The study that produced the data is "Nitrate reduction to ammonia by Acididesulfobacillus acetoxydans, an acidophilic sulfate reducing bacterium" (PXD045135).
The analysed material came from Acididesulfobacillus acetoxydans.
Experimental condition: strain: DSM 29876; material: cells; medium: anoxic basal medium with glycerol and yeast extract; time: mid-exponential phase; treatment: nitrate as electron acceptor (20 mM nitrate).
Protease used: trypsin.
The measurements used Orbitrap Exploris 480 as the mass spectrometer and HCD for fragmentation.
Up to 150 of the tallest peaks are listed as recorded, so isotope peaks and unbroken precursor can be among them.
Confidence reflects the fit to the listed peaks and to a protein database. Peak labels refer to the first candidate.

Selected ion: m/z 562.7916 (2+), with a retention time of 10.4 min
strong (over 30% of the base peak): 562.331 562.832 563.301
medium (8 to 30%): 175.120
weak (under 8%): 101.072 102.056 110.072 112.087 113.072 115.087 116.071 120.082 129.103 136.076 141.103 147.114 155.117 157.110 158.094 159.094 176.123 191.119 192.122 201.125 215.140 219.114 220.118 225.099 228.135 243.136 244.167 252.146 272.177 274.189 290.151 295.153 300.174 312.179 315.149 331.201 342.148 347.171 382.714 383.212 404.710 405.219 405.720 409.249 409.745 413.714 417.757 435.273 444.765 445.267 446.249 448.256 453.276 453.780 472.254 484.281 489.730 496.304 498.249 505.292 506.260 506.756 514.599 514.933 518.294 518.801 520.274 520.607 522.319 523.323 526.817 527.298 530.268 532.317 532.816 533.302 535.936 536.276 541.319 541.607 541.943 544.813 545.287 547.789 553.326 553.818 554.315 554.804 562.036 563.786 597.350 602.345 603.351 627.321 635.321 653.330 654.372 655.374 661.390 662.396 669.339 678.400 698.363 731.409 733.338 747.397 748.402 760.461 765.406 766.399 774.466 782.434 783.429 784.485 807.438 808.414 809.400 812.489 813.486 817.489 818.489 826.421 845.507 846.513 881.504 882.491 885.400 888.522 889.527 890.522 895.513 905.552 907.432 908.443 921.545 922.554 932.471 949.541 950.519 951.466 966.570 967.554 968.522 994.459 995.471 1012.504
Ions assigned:
175.120: y1
290.151: y2
653.330: y5
405.219: y6++
201.125: b2
472.254: b4
635.321: b5
748.402: b6
157.110: y1-H2O
158.094: y1-NH3
907.432: y7-NH3
994.459: y8-NH3
112.087: immonium R-NH3
136.076: immonium Y
176.123: y1 13C
405.720: y6++ 13C
908.443: y7-NH3 13C
995.471: y8-NH3 13C
Interpretation: LSDRYISDR, 0.99
Modifications: none; Calculated monoisotopic mass: 1123.5622 Da; Explained intensity: 8%; Cleavages seen: 7 of 8; Measured neutral mass: 1123.569 Da
Probably mixed in: AFAGVRPLHR/2 at m/z 562.33, with b2 219.114, y2 312.179, b4 347.171, y4 522.319, b6 602.345, y8 905.552, b9 949.541